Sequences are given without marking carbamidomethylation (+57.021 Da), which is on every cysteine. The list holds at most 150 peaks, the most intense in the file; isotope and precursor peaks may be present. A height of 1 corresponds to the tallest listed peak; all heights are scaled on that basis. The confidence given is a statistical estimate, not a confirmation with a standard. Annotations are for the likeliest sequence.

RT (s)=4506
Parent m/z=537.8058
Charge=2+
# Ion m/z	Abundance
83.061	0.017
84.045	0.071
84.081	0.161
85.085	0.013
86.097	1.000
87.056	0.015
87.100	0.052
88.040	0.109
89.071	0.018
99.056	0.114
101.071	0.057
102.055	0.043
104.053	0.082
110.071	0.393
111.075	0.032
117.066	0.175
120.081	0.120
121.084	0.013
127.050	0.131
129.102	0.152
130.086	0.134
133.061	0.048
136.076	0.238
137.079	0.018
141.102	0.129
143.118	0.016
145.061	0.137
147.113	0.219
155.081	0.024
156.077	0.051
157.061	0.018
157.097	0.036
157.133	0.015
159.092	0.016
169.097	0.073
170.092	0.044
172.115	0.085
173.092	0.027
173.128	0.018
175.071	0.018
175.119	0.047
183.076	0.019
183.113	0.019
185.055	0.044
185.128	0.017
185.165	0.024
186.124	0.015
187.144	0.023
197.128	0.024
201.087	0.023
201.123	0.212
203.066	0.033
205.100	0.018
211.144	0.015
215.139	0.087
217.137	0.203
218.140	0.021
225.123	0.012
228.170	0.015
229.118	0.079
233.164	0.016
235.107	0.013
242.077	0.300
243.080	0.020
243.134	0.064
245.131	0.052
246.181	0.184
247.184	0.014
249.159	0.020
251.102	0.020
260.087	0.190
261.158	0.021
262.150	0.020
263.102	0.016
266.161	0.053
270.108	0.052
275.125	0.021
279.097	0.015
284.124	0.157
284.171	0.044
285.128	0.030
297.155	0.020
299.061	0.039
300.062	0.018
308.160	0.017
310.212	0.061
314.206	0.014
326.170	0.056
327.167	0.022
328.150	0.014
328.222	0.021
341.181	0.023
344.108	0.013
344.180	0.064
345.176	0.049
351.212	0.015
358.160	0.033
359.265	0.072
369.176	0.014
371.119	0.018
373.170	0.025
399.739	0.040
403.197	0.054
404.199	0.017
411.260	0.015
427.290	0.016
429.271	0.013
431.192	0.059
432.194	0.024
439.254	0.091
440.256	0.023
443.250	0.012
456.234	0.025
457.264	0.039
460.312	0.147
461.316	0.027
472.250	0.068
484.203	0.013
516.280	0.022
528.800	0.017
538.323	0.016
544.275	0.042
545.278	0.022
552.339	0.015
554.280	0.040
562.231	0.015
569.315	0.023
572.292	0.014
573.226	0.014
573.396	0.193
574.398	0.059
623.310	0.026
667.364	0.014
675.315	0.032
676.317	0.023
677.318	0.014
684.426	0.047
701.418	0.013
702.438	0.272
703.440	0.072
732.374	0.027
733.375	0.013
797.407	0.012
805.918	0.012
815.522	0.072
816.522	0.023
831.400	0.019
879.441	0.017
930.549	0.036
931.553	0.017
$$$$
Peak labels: 147.113 y1 +K, 246.181 y2 +V, 359.265 y3 +I, 460.312 y4 +T, 573.396 y5 +L, 702.438 y6 +E, 815.522 y7 +L, 930.549 y8 +D, 145.061 b2 +GS, 260.087 b3 +D, 373.170 b4 +L, 129.102 y1-18, 130.086 y1-17, 228.170 y2-18, 684.426 y6-18, 457.264 y8-17^2, 127.050 b2-18, 242.077 b3-18, 484.203 b5-18, 117.066 a2, 345.176 a4, 528.800 p-18^2, 175.071 internal SD-28, 185.055 internal SD-18, 187.144 internal LT-28, 197.128 internal LT-18, 201.123 internal DL-28, 203.066 internal SD, 215.139 internal LT, 225.123 internal LE-18, 229.118 internal DL, 243.134 internal LE, 310.212 internal LTI-18, 314.206 internal TIV, 326.170 internal ELT-18, 328.222 internal LTI, 344.180 internal ELT, 358.160 internal DLE, 427.290 internal LTIV, 84.045 immonium E-18, 84.081 immonium K-17, 86.097 immonium L/I, 88.040 immonium D, 102.055 immonium E, 85.085 immonium K-17 isotope, 87.100 immonium L/I isotope, 243.080 b3-18 isotope, 247.184 y2 isotope, 461.316 y4 isotope, 574.398 y5 isotope, 703.440 y6 isotope, 816.522 y7 isotope, 931.553 y8 isotope
Call: GSDLELTIVK 99%
Monoisotopic mass: 1073.5968 Da | Precursor mass error: +0.2 ppm | Bond coverage: 8 of 9 | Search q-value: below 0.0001 | Order not shown by the fragments: G1-S2

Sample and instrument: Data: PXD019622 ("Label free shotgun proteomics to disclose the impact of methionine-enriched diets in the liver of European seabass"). Sample: Dicentrarchus labrax. The sample: material: liver; time: 85 days of feeding. enzyme=trypsin. The instrument in this experiment was Q Exactive.